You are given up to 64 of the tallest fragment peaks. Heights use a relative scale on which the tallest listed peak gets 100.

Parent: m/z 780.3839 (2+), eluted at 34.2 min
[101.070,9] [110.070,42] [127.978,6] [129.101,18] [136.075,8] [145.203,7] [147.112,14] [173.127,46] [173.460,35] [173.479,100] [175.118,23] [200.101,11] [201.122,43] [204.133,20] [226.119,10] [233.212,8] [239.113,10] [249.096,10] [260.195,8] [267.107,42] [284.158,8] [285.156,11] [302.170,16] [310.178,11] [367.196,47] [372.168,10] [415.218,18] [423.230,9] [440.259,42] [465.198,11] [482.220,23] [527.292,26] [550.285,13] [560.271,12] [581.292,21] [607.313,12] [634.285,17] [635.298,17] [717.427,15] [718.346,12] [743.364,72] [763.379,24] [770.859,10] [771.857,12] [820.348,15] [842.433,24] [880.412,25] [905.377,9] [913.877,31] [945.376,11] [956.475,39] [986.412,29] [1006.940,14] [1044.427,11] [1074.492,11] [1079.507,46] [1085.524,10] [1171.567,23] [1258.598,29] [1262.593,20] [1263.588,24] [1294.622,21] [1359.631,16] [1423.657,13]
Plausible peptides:
1) SLTSSQNVSESPPAR (very strong)
PTMs: none
Mass error: -3.5 ppm
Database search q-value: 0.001
Neutral mass: 1558.753 Da
Order not shown by the fragments: S1-L2, S5-Q6, S9-E10, P12-A14
Peak assignments: 175.118 y1 | 440.259 y4 | 527.292 y5 | 743.364 y7 | 842.433 y8 | 956.475 y9 | 1171.567 y11 | 1258.598 y12 | 1359.631 y13 | 201.122 b2 | 302.170 b3 | 423.230 y4-NH3 | 284.158 b3-H2O | 173.127 a2 | 101.070 imm Q

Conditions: The sample derives from Labeo rohita. Recorded for this sample: material: intestine tissue; treatment: vehicle (PBS injection); time: 48 hours post infection. The protease used was trypsin. Fragmentation by HCD; spectra measured on Orbitrap Fusion.